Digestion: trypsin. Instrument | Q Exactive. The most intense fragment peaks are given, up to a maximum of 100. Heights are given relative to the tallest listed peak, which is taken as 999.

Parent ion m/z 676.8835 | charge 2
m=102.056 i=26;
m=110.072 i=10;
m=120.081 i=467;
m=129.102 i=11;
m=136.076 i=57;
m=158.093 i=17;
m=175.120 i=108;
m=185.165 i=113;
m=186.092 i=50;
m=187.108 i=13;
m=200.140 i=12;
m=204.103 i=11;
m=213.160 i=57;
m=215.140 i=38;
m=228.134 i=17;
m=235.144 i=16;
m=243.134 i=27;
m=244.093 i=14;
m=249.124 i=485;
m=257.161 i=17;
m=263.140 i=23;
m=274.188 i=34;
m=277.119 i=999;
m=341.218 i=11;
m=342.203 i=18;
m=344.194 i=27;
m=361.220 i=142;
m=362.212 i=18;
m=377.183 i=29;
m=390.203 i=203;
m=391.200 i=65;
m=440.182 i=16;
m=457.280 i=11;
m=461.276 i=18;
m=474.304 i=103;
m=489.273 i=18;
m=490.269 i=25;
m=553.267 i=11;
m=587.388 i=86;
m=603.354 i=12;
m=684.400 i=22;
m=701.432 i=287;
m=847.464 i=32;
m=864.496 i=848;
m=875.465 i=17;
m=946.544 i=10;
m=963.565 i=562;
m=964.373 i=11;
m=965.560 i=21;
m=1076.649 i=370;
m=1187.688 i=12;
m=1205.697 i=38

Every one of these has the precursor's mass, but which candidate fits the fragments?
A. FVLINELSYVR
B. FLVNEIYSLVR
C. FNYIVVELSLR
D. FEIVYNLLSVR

Which one? D, FEIVYNLLSVR. The b and y ions that match come to 4 for A, 5 for B, 3 for C and 14 for D.

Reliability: 0.99
Ion assignments: 277.119 (b2) | 864.496 (y7) | 963.565 (y8) | 249.124 (a2) | 120.081 (imm(F)) | 1076.649 (y9) | 701.432 (y6) | 390.203 (b3) | 361.220 (y3) | 185.165 (int IV-CO) | 175.120 (y1) | 474.304 (y4) | 587.388 (y5) | 391.200 (int YNL) | 136.076 (imm(Y)) | 213.160 (int IV) | 1205.697 (y10) | 215.140 (int EI-CO) | 274.188 (y2) | 847.464 (y7-NH3) | 377.183 (int VYN) | 243.134 (int EI) | 344.194 (y3-NH3) | 102.056 (imm(E)) | 490.269 (int IVYN) | 263.140 (int VY) | 684.400 (y6-NH3) | 342.203 (int EIV) | 461.276 (a4) | 362.212 (a3) | 489.273 (b4) | 257.161 (y2-NH3) | 158.093 (y1-NH3) | 228.134 (int NL) | 235.144 (int VY-CO) | 187.108 (int SV) | 603.354 (y10++) | 1187.688 (y10-H2O) | 200.140 (int NL-CO) | 457.280 (y4-NH3) | 341.218 (int NLL) | 946.544 (y8-NH3)